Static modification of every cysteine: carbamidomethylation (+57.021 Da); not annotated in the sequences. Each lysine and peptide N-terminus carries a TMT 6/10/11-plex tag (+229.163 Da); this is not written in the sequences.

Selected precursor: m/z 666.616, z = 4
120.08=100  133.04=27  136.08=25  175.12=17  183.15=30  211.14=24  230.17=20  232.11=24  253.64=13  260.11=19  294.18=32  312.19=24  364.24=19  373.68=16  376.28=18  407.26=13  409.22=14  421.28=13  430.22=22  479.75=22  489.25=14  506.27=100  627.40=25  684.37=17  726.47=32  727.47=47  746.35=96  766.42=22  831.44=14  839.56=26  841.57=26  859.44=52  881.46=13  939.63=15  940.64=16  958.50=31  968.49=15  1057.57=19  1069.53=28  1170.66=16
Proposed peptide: ESGQDLVVLPLTITSDFIPSFR, 0.99
Modifications: only the fixed ones | Bonds covered: 12 of 21 | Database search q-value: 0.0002 | Organism: Canis lupus | Neutral mass: 2662.435 Da | Stretches of unproven order: E1-D5, P10-I13, F17-I18, S20-F21
Fragment matches:
| m/z | ion |
|---|---|
| 506.27 | y4+ |
| 120.08 | Imm-F |
| 746.35 | b5+ |
| 859.44 | b6+ |
| 294.18 | int(PLT-H2O) |
| 958.50 | b7+ |
| 183.15 | int(LP-CO) |
| 1069.53 | y9+ |
| 211.14 | int(LP) |
| 312.19 | int(PLT) |
| 766.42 | y6+ |
| 230.17 | cleaved tag |
| 1057.57 | b8+ |
| 175.12 | y1+ |
| 1170.66 | b9+ |
| 968.49 | y8+ |
| 831.44 | a6+ |
| 489.25 | y4-NH3+ |
| 409.22 | y3+ |
| 881.46 | y7+ |
| 253.64 | y4++ |

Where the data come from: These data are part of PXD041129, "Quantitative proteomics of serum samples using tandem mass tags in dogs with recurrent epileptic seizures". Sample source (organism): Canis lupus. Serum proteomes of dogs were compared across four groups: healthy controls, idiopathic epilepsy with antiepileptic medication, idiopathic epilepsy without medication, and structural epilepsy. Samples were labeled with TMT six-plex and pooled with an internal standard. Proteolytic enzyme: trypsin. Source instrument: Q Exactive.